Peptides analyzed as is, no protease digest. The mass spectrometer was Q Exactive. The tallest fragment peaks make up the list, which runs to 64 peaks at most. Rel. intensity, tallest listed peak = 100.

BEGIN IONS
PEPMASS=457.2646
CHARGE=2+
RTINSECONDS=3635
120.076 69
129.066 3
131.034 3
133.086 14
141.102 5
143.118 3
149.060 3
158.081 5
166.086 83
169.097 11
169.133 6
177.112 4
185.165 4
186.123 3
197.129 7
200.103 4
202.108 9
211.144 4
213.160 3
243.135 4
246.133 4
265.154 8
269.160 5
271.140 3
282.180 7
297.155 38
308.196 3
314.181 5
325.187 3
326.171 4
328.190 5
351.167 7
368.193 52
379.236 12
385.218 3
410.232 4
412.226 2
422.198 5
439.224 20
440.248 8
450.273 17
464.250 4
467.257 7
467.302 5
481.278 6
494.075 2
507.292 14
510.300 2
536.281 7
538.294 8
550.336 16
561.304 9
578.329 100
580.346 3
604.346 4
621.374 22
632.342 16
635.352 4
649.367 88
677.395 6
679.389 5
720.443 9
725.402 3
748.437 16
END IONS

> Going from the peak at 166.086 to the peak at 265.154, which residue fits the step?
A difference of 99.068 is observed; it matches valine (V), residue mass 99.068.

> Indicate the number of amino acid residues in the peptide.
It has 9 residues.

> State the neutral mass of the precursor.
912.515 Da, found by subtracting 1.00728 from the m/z and multiplying the difference by 2.

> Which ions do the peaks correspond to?
y1 +F	166.086
y2 +V	265.154
y4 +QA	464.250
y6 +PA	632.342
b2 +AP	169.097
b3 +L	282.180
b4 +P	379.236
b5 +A	450.273
b6 +Q	578.329
b7 +A	649.367
b8 +V	748.437
b6-NH3	561.304
a2	141.102
a6	550.336
a7	621.374
a8	720.443
internal AQ	200.103
internal PL	211.144
internal AQA	271.140
internal PAQ	297.155
internal PLP	308.196
internal PAQA	368.193
internal PLPAQ	507.292

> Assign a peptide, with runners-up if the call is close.
- APLPAQAVF, 0.99

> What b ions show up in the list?
b2, b3, b4, b5, b6, b7 and b8.